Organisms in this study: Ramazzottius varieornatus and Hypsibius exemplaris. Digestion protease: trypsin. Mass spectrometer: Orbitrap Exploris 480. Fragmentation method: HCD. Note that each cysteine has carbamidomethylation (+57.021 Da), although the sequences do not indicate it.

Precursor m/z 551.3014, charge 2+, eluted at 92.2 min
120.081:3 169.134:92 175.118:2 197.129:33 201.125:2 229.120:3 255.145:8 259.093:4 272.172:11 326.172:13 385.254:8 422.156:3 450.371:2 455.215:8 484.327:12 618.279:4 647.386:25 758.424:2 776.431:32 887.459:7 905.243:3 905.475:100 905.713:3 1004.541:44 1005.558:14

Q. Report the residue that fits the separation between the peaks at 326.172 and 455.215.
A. The observed gap, 129.043, agrees with the residue mass of glutamate (E), 129.043.

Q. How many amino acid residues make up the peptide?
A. It has 9 residues.

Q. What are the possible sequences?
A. {"PVEEYVLPR": 0.99}

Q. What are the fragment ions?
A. {"a2": 169.134, "y1": 175.118, "b2": 197.129, "internal-VE-CO": 201.125, "internal-VE": 229.120, "y2-NH3": 255.145, "internal-EE": 259.093, "y2": 272.172, "b3": 326.172, "y3": 385.254, "internal-EEY": 422.156, "b4": 455.215, "y4": 484.327, "b5": 618.279, "y5": 647.386, "y6-H2O": 758.424, "y6": 776.431, "y7-H2O": 887.459, "y7": 905.475, "y8": 1004.541}